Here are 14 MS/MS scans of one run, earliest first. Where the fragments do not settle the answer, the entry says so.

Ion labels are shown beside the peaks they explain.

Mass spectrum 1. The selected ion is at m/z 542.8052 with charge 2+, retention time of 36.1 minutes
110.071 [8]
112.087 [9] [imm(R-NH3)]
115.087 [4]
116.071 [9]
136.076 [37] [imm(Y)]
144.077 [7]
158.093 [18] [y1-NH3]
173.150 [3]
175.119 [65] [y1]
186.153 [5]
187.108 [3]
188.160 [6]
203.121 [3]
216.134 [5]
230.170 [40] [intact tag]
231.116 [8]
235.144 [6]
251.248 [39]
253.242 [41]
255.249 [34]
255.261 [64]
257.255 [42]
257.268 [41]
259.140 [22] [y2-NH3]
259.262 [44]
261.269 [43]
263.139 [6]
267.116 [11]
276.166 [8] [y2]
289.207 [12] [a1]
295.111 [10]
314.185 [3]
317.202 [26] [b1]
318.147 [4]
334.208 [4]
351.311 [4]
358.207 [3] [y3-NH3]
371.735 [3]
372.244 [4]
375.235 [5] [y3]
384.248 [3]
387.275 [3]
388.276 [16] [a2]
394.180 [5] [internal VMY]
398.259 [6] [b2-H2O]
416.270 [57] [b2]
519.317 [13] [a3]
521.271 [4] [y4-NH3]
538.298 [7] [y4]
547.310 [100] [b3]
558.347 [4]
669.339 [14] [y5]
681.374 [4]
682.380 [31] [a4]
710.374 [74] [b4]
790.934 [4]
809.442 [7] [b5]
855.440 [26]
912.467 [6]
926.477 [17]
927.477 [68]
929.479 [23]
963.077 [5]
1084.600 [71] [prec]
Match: [+229.1629]-SVMYVTR - 0.99
Monoisotopic mass: 1083.5950 Da; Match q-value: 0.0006; Precursor neutral mass: 1083.596 Da

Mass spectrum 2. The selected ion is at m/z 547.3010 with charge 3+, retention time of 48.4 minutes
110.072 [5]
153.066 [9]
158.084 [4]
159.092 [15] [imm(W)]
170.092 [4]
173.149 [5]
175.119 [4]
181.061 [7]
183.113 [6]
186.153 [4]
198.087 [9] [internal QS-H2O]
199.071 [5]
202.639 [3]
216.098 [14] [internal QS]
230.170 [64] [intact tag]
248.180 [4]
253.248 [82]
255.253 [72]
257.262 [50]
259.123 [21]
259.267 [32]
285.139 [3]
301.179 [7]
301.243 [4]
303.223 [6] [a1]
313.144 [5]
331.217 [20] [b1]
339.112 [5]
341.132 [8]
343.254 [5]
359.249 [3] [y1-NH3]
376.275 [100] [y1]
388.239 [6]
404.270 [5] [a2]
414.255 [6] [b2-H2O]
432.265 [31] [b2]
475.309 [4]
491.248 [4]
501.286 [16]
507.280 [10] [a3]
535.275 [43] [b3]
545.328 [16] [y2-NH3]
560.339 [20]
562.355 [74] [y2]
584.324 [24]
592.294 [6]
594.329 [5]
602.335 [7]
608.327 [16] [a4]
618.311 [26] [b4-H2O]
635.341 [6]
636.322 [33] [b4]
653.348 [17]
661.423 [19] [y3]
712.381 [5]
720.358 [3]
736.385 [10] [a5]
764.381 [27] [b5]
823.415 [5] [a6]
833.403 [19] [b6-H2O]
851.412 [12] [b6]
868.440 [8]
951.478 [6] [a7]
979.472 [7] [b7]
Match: [+229.1629]-TTCTQSQVWK[+229.1629] - 0.90
Precursor neutral mass: 1638.881 Da

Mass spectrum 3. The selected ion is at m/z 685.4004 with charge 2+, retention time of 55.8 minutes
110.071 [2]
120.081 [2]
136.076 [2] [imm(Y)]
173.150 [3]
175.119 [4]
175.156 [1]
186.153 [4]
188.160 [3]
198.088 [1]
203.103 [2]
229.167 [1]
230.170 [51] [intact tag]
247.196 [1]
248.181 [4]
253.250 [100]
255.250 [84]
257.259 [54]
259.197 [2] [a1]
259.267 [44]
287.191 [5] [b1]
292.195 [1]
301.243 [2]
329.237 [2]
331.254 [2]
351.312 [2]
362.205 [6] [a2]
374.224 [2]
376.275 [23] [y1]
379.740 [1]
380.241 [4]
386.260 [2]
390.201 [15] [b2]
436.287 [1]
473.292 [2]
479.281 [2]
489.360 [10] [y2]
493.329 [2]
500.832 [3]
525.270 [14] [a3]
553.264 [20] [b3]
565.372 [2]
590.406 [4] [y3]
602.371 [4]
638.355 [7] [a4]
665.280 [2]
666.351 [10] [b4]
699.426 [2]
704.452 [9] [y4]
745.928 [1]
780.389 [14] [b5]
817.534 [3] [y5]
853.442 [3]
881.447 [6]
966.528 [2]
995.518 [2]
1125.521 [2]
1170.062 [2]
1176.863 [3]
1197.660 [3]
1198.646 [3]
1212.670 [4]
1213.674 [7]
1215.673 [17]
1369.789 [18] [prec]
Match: [+229.1629]-GCYINTLK[+229.1629] - 0.90
Precursor neutral mass: 1368.786 Da

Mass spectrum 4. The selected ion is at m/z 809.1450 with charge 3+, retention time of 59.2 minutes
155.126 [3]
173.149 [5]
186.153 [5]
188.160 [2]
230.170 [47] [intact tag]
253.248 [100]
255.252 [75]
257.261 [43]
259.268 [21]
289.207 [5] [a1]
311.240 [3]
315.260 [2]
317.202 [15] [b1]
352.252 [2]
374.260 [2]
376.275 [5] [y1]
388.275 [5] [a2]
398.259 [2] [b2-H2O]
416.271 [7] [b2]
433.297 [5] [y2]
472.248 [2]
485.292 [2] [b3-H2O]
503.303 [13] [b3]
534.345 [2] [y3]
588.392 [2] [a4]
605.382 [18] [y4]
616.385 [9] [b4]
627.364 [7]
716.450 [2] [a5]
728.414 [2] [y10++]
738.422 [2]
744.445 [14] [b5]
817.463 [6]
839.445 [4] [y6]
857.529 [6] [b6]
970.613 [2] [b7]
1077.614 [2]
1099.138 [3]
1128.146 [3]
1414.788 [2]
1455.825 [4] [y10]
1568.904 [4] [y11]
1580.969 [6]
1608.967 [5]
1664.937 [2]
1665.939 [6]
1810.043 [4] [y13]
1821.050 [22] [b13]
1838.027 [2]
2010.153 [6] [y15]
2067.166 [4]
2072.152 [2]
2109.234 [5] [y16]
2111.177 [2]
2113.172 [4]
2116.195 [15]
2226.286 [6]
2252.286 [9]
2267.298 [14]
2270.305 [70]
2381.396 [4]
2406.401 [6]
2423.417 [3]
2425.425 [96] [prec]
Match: [+229.1629]-SVSLQLISATK[+229.1629]PDATGK[+229.1629] and a sodium ion in place of a proton (+21.982 Da), position not fixed by the fragments - 0.90
Precursor neutral mass: 2424.413 Da

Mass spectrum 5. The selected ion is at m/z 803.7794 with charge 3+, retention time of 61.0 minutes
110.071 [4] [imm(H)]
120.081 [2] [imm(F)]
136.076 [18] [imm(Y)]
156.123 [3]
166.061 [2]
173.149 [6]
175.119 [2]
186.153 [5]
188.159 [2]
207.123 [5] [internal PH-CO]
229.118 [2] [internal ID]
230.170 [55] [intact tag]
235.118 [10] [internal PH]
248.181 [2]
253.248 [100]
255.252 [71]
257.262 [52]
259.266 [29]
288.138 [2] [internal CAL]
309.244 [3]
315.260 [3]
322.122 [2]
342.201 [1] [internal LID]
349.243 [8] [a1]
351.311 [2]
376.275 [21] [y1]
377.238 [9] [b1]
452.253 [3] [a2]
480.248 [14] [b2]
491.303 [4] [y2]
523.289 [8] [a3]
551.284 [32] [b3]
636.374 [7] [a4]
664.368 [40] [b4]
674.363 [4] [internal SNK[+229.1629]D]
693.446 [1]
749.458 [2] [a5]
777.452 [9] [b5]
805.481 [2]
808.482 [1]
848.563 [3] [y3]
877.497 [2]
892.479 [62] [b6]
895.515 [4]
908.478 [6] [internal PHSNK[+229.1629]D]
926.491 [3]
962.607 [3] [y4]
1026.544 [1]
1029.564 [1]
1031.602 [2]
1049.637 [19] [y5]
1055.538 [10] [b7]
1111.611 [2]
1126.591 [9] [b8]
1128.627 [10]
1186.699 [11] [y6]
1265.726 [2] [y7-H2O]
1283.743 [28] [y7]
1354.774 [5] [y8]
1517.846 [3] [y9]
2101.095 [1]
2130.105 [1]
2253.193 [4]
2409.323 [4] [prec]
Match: [+229.1629]-FCALIDYAPHSNK[+229.1629]DK[+229.1629] - 0.90
Precursor neutral mass: 2408.316 Da

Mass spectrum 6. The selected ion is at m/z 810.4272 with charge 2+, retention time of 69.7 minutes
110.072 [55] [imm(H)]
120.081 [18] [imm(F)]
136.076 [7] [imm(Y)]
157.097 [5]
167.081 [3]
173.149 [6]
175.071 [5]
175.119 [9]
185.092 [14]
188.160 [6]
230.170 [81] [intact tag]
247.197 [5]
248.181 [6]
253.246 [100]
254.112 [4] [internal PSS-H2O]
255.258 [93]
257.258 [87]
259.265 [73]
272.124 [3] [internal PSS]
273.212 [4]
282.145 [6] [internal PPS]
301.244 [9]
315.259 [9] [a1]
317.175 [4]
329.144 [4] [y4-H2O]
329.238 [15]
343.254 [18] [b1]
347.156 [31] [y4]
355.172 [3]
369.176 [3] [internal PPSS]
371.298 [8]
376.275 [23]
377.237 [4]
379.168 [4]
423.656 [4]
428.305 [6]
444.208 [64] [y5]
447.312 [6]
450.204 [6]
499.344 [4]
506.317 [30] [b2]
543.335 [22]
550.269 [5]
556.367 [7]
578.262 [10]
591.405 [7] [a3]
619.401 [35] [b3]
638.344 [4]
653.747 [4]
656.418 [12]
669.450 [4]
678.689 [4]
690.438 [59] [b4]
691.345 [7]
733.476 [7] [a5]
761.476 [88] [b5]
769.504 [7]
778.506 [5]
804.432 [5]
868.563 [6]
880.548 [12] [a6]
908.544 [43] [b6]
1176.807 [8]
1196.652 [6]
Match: [+229.1629]-LYIAAFHMPPSSG - 0.99
Monoisotopic mass: 1618.8380 Da; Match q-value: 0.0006; Precursor neutral mass: 1618.840 Da

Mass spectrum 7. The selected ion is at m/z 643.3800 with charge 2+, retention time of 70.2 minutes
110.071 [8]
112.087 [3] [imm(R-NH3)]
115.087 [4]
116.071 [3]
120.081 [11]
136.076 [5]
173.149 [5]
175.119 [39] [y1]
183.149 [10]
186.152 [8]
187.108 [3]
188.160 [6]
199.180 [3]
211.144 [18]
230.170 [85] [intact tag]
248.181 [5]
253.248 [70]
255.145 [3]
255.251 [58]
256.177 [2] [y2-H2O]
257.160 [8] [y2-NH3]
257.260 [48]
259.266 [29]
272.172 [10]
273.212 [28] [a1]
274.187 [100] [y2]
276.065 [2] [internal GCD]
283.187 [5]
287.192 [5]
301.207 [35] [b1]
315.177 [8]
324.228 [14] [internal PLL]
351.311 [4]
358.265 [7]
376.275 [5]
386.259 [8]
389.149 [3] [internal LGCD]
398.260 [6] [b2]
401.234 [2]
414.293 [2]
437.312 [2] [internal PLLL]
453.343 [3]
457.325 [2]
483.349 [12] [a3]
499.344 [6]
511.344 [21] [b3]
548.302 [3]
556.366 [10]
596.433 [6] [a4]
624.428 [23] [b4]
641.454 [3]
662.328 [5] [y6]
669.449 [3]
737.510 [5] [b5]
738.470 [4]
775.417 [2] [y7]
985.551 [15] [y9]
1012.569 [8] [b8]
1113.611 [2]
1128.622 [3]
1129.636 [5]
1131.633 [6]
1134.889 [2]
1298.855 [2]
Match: [+229.1629]-APLLLGCDVR - 0.85 / other - 0.15
Precursor neutral mass: 1284.745 Da

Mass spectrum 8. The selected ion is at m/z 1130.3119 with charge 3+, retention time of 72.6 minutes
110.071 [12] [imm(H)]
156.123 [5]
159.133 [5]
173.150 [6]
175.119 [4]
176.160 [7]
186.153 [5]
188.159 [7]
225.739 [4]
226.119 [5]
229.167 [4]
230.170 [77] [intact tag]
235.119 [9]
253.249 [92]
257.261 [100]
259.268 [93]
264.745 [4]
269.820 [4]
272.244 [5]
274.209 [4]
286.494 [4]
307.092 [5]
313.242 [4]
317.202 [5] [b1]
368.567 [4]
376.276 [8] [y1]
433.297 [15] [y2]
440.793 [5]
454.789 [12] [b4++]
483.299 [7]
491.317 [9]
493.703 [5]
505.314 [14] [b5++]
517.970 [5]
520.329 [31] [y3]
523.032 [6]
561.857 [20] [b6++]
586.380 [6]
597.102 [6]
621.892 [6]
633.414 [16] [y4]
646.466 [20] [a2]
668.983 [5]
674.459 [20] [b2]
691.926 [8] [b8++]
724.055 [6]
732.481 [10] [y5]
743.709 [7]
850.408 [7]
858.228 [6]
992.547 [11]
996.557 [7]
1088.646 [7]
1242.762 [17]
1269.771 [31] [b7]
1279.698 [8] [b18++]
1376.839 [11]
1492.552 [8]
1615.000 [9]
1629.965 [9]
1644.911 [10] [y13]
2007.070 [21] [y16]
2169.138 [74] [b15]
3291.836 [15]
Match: [+229.1629]-SK[+229.1629]PHTIFLPQHTDADYILVVLSGK[+229.1629] plus a sodium ion in place of a proton (+21.982 Da), site not determined - 0.90
Precursor neutral mass: 3387.914 Da

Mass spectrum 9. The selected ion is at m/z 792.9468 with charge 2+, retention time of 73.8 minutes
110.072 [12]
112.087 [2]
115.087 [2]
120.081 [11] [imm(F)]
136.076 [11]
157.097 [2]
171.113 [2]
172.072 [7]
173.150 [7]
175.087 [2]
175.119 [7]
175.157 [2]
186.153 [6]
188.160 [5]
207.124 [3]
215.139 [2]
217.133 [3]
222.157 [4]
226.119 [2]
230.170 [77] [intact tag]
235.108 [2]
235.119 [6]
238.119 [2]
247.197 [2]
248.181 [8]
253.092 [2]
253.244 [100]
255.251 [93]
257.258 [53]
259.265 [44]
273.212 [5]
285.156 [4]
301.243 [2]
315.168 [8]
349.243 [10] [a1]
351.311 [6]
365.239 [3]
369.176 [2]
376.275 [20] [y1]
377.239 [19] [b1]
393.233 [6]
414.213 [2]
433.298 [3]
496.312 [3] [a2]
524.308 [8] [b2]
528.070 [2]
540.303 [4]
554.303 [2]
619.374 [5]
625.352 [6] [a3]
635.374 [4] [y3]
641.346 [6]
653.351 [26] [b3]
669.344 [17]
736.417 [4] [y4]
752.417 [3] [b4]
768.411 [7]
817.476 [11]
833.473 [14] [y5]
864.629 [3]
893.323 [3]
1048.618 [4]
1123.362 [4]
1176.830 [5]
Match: [+229.1629]-FFEVPTGW[+15.9949]K[+229.1629] - 0.70 / other - 0.30
Precursor neutral mass: 1583.879 Da

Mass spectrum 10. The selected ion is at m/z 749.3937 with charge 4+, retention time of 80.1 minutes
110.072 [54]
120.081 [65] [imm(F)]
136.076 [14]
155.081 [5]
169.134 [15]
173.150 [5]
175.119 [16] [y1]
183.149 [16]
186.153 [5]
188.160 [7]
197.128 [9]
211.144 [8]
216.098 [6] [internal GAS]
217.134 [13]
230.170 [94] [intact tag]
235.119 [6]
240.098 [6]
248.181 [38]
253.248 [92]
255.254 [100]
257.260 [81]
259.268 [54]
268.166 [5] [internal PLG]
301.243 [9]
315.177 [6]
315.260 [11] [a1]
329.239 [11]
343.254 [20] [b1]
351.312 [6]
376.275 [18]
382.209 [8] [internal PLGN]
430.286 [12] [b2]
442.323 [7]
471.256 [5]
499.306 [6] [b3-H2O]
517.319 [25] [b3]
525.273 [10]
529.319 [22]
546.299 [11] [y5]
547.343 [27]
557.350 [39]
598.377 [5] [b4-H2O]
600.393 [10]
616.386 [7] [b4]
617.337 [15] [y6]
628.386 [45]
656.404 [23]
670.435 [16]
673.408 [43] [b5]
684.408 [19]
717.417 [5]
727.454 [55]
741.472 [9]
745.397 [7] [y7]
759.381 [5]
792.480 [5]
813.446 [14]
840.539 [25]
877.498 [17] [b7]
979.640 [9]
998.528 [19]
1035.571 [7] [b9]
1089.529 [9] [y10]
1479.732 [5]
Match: [+229.1629]-LSSVGFGASPLGNVFGSVSEQQANASVR - 0.40 / other - 0.60
Precursor neutral mass: 2993.546 Da

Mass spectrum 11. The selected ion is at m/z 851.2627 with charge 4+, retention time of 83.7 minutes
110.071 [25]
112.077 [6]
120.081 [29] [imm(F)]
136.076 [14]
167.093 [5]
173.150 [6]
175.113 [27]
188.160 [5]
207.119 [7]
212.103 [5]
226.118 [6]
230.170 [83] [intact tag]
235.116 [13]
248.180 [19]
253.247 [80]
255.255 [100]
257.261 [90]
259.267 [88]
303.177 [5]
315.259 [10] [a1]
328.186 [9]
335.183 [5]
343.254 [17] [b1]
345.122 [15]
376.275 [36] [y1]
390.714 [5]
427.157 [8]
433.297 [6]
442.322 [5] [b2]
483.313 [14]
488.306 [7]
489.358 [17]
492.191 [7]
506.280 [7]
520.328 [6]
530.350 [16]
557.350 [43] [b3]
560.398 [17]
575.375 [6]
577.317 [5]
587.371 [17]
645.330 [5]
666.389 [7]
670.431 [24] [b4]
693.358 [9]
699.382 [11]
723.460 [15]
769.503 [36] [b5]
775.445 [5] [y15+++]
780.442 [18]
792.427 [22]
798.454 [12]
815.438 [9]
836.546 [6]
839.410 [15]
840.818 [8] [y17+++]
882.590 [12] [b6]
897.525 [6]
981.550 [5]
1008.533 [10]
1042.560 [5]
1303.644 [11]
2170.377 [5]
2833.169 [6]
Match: [+229.1629]-LVDLVIPVN[+0.9840]GPGK[+229.1629]FEAFDLAK[+229.1629]NK[+229.1629] - 0.55 / [+229.1629]-LVDLVIPVNGPGK[+229.1629]FEAFDLAK[+229.1629]N[+0.9840]K[+229.1629] - 0.25 / [+229.1629]-LVDLVIPVNGPGK[+229.1629]FEAFDLAK[+229.1629]NK[+229.1629] isolated at M+1 - 0.05
The extra dalton could be deamidation or an isotope peak.
Precursor neutral mass: 3401.022 Da

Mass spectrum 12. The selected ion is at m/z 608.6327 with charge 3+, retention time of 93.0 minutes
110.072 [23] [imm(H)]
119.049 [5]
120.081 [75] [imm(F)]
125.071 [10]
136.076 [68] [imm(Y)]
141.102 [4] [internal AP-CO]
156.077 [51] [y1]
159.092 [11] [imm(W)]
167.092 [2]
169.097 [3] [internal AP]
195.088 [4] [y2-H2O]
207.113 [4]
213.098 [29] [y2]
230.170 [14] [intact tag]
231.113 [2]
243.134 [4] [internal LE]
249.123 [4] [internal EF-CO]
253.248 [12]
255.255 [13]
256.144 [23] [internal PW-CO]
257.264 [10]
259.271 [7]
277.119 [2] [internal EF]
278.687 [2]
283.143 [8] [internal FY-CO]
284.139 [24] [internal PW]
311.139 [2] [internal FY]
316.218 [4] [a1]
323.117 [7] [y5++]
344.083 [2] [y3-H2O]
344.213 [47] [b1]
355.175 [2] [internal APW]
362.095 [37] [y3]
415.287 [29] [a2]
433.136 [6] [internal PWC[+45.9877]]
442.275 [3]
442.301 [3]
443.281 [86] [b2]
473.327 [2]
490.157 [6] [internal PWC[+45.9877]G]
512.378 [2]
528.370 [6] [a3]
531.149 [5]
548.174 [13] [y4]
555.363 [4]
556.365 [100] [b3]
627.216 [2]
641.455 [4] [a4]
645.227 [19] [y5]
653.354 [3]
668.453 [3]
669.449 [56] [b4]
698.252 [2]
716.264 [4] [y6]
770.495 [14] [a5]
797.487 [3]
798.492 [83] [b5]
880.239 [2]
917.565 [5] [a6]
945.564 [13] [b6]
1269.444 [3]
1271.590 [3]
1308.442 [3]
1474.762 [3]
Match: [+229.1629]-NVLLEFYAPWC[+45.9877]GH - 0.90
Precursor neutral mass: 1822.876 Da

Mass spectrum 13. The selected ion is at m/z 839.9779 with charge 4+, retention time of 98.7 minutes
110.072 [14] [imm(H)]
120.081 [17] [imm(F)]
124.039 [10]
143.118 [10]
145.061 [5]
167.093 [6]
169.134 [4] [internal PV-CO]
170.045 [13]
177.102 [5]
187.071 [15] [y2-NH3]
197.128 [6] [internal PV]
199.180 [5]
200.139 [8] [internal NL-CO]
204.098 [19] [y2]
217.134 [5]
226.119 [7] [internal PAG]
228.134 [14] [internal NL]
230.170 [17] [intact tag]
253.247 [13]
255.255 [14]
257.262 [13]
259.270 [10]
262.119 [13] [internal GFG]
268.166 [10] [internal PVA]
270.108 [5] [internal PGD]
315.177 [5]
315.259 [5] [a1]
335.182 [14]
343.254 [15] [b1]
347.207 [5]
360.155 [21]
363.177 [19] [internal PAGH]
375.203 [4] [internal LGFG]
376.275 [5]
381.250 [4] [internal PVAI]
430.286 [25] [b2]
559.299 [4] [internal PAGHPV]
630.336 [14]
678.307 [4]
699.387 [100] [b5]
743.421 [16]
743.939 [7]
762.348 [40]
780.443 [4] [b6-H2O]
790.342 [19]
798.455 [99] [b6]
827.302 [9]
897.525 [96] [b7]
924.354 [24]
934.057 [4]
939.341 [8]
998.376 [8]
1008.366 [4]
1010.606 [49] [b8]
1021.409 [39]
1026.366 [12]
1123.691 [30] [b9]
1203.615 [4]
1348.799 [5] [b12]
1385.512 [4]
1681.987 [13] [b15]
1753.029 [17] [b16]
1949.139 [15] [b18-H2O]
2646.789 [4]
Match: [+229.1629]-LSPGDVVIIPAGHPVAITASSNLNLLGFGINA - 0.90
Monoisotopic mass: 3355.8707 Da; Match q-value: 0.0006; Precursor neutral mass: 3355.882 Da

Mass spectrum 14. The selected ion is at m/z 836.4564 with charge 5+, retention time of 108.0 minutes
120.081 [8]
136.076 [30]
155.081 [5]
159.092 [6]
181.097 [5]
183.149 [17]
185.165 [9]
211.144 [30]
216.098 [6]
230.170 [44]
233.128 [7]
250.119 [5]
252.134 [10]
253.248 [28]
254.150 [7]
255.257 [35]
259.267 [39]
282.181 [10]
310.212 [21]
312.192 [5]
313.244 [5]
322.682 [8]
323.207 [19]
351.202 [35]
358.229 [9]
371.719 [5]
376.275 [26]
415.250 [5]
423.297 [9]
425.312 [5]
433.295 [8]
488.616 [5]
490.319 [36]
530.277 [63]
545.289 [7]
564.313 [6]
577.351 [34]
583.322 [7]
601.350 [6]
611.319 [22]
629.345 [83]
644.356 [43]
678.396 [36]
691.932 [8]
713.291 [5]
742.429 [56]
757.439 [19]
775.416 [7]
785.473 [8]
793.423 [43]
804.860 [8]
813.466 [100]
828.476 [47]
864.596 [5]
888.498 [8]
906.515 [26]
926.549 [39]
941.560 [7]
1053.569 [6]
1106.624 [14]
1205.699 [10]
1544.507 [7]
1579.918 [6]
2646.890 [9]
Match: no reliable match
Precursor neutral mass: 4177.246 Da

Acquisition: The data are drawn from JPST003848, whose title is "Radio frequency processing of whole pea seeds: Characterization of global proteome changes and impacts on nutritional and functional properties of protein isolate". Source species: Lathyrus oleraceus subsp. oleraceus. Sample conditions: material: seed protein isolate. The digesting enzyme was trypsin. Mass spectrometer: Q Exactive.